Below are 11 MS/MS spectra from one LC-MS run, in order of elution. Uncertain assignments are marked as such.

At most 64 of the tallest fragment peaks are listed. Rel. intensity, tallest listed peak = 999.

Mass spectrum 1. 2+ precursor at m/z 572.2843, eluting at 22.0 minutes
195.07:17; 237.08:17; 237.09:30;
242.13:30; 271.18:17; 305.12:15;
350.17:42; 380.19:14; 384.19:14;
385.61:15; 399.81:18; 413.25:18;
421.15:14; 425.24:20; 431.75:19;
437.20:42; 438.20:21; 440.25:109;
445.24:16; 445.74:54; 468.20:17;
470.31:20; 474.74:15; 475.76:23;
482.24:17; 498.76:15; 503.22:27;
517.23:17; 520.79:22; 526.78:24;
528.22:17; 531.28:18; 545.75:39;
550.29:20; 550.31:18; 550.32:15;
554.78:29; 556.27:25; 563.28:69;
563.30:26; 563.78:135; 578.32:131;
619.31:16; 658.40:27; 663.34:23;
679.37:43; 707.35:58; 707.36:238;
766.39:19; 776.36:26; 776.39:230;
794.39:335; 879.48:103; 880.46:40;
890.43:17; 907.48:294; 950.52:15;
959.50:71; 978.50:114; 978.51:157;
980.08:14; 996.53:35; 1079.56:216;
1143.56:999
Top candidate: IRGNHESLAM[Oxidation], 99%
Mods: oxidation on M10; Cleavages seen: 5 of 9
Annotation:
y2	237.09
y3	350.17
y4	437.20
b5	578.32
b6	707.36
b7	794.39
b8	907.48
b9	978.51
b7-H2O	776.39
b8-H2O++	445.24
a5	550.32
a6	679.37
a7	766.39
a8	879.48
a9	950.52
precursor-H2O++	563.28
precursor-NH3++	563.78
precursor	1143.56

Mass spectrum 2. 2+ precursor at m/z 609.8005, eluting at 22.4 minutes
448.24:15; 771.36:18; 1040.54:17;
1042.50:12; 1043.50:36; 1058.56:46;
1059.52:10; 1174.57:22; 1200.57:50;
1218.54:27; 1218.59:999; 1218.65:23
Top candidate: GTPTREEIRC[Carbamidomethyl], 60%
Annotation:
y3	448.24
b7	771.36
b9	1040.54
y8-H2O	1042.50
y8-NH3	1043.50
precursor	1218.59

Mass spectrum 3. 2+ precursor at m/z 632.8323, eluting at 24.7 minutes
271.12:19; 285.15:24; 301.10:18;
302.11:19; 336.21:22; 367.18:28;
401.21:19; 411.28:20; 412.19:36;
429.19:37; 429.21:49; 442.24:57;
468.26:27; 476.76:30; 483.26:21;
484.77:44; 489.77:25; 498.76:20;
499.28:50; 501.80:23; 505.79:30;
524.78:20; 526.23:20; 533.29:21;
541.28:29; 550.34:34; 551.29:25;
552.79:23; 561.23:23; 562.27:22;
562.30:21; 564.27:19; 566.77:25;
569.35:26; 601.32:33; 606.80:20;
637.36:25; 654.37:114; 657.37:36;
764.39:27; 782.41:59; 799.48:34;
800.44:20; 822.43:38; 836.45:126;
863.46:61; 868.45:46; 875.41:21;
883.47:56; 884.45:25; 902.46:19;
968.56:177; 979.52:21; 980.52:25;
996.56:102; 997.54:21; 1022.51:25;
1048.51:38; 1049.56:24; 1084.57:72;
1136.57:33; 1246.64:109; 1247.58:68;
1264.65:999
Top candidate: KNGEPKQTISY, 99%
Mods: none; Cleavages seen: 8 of 10
Annotation:
y7	836.45
y8++	483.26
y9	1022.51
y10	1136.57
b4	429.21
b6	654.37
b7	782.41
b8	883.47
b8++	442.24
b9	996.56
b4-NH3	412.19
b7-H2O	764.39
b9-NH3	979.52
b9-H2O++	489.77
b10-H2O++	533.29
a9	968.56
precursor	1264.65
b9-NH3 13C	980.52

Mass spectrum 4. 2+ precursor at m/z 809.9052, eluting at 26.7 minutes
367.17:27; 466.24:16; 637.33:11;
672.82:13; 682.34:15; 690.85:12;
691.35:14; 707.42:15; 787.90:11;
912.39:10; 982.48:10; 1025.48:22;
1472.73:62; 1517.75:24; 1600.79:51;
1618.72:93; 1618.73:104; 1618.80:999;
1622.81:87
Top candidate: THQVKIC[Carbamidomethyl]DFGSAKQ, 90%
Mods: carbamidomethylation on C7; Cleavages seen: 9 of 13
Annotation:
y6	637.33
y8	912.39
y9	1025.48
y12++	690.85
y13	1517.75
b3	367.17
b4	466.24
b6	707.42
b8	982.48
b12++	672.82
b13	1472.73
y12-NH3++	682.34
precursor	1618.80
y12++ 13C	691.35

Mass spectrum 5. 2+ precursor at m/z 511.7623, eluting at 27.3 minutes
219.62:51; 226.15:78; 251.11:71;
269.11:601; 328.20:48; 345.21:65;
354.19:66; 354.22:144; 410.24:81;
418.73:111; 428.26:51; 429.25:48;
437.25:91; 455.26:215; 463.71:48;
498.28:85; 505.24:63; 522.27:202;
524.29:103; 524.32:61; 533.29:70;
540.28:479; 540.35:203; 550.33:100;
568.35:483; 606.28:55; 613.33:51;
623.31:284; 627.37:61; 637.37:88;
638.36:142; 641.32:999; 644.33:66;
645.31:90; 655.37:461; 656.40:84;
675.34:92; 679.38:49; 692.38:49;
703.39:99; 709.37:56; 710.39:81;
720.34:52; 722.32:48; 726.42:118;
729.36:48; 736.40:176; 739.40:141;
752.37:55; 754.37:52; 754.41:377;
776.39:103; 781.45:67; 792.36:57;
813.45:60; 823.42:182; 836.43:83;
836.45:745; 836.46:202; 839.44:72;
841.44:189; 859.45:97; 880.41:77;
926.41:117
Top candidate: GEPKQTISY, 99%
Mods: none; Cleavages seen: 6 of 8
Annotation:
y2	269.11
y6	739.40
y7	836.45
y7++	418.73
b5	540.28
b6	641.32
b7	754.41
b8	841.44
b5-H2O	522.27
b6-H2O	623.31
b7-H2O	736.40
b8-H2O	823.42
a6	613.33
a7	726.42
a8	813.45
int PK	226.15
int PKQT	455.26
int PKQTI	568.35
int PKQTIS	655.37

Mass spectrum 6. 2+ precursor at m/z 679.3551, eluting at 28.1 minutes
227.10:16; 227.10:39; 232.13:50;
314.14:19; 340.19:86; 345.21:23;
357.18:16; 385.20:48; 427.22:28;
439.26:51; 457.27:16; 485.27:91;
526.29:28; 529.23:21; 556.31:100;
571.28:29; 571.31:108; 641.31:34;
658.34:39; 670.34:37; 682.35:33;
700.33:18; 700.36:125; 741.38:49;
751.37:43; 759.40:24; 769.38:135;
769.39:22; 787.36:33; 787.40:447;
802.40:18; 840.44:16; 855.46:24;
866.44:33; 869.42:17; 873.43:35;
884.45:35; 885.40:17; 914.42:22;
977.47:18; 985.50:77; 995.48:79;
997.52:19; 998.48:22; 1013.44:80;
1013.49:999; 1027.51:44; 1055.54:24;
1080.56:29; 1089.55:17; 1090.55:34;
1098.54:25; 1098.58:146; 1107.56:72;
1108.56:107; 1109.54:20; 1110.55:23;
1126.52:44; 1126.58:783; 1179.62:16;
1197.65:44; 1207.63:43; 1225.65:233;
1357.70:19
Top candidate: KQEVAGSSPELVN, 99%
Mods: none; Cleavages seen: 8 of 12
Annotation:
y2	232.13
y3	345.21
y5	571.31
y6	658.34
y8	802.40
y9	873.43
b4	485.27
b5	556.31
b7	700.36
b8	787.40
b9	884.45
b10	1013.49
b11	1126.58
b12	1225.65
y6-NH3	641.31
b7-H2O	682.35
b8-H2O	769.38
b8-H2O++	385.20
b9-H2O	866.44
b10-H2O	995.48
b11-H2O	1108.56
b11-NH3	1109.54
b12-H2O	1207.63
a8	759.40
a10	985.50
a11	1098.58
a12	1197.65
precursor-H2O++	670.34
precursor	1357.70
int PE	227.10
int SPE	314.14
int PEL	340.19
int QEV	357.18
int SPEL	427.22
int PELV	439.26
b11-NH3 13C	1110.55

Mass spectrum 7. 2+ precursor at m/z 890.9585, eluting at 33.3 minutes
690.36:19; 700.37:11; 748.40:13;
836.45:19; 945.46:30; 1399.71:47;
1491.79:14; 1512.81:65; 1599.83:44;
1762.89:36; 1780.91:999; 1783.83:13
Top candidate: STTIGGKNGEPKQTISY, 90%
Mods: none; Cleavages seen: 5 of 16
Annotation:
y7	836.45
y14	1491.79
b10	945.46
b14	1399.71
b14++	700.37
b15	1512.81
b16	1599.83
b15-NH3++	748.40
precursor	1780.91

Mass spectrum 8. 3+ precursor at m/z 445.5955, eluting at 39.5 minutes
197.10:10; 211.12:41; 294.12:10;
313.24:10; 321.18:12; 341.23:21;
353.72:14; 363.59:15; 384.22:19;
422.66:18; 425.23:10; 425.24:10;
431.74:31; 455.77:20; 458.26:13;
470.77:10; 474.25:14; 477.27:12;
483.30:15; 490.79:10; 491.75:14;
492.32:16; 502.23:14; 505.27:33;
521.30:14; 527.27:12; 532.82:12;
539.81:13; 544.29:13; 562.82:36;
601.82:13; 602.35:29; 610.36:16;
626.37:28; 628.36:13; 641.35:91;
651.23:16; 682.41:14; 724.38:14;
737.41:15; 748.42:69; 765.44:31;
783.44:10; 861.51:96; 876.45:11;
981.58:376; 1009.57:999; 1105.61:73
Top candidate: ARLPNGRPFPPL, 90%
Mods: none; Cleavages seen: 5 of 11
Annotation:
y7	783.44
b3	341.23
b7	765.44
b9	1009.57
b11++	602.35
b2-NH3	211.12
b7-NH3	748.42
a3	313.24
a9	981.58

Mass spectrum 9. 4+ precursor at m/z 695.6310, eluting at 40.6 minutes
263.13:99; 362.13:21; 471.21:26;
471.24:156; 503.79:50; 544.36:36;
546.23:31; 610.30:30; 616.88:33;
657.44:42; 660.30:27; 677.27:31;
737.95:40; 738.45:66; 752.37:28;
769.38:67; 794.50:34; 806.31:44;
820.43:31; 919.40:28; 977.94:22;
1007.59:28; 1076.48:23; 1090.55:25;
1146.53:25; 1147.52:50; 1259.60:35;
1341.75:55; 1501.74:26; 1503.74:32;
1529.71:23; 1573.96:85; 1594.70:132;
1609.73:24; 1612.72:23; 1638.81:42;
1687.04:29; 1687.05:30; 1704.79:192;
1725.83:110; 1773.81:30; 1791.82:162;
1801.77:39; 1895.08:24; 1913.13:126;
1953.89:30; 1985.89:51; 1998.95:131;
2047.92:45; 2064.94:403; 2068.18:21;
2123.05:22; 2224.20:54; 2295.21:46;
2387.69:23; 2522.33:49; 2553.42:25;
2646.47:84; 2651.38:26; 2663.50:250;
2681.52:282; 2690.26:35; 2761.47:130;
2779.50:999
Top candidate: KQEVAGSS[Phospho]PELVNKLIPDHIKRQL, 70%; KQEVAGS[Phospho]SPELVNKLIPDHIKRQL, 20%
The peaks do not settle the modification site.
Annotation (top candidate):
y4	544.36
y5	657.44
y6	794.50
y8++	503.79
y10++	616.88
y12++	737.95
y13	1573.96
y14	1687.04
y16	1913.13
y19	2224.20
y20	2295.21
y23	2651.38
b19	2123.05
y23-H3PO4	2553.42
b8-H3PO4	769.38
precursor	2779.50
y12++ 13C	738.45

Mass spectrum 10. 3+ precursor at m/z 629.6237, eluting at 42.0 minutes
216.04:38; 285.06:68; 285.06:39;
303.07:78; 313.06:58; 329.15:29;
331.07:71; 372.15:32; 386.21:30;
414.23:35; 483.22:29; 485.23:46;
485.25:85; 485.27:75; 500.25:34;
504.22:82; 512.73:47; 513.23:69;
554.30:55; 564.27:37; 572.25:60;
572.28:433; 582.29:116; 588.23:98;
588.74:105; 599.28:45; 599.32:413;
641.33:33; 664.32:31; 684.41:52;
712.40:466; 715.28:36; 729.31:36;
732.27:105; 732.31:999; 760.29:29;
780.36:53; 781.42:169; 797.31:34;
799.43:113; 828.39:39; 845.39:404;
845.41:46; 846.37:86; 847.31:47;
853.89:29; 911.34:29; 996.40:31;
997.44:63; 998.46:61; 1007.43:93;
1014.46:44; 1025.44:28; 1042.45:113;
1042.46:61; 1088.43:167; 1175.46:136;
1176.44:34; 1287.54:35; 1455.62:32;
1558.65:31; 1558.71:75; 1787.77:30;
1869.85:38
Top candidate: VKGEANISY[Phospho]IC[Carbamidomethyl]SRFY, 99%
Mods: phosphorylation on Y9 and carbamidomethylation on C11; Cleavages seen: 11 of 14
Annotation:
y2	329.15
y3	485.25
y4	572.28
y5	732.31
y6	845.39
y7	1088.43
y8	1175.46
y8++	588.23
y14	1787.77
b4	414.23
b5	485.27
b6	599.32
b7	712.40
b8	799.43
b9	1042.46
b13	1558.71
y5-NH3	715.28
y11-H2O	1455.62
b6-NH3	582.29
b8-H2O	781.42
b9-NH3	1025.44
b9-H2O++	512.73
a7	684.41
a9	1014.46
int SY[Phospho]-CO	303.07
int SY[Phospho]-H2O	313.06
int SY[Phospho]	331.07
int GEAN	372.15
int KGEA	386.21
Imm-Y(ph)	216.04
y8++ 13C	588.74

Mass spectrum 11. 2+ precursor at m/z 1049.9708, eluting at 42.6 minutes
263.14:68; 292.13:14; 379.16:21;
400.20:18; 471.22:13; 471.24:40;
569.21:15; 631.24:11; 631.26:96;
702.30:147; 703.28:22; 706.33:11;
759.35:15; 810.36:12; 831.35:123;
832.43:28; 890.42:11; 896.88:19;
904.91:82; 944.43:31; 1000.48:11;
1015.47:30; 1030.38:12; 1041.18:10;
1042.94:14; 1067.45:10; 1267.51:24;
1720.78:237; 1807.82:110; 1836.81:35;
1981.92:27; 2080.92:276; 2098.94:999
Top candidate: QYSPSLRC[Trioxidation]TALEAC[Carbamidomethyl]AHPF, 90%
Mods: trioxidation on C8 and carbamidomethylation on C14; Cleavages seen: 11 of 17
Annotation:
y2	263.14
y3	400.20
y4	471.24
y5	631.26
y6	702.30
y7	831.35
y8	944.43
y9	1015.47
y11	1267.51
y15	1720.78
y16	1807.82
b2	292.13
b3	379.16
b7	832.43
b16	1836.81
b9-NH3	1067.45
precursor	2098.94

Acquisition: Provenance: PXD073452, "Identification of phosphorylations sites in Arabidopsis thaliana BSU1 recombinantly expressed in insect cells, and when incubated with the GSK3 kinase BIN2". Species of origin: Arabidopsis thaliana. Proteolytic enzyme: chymotrypsin.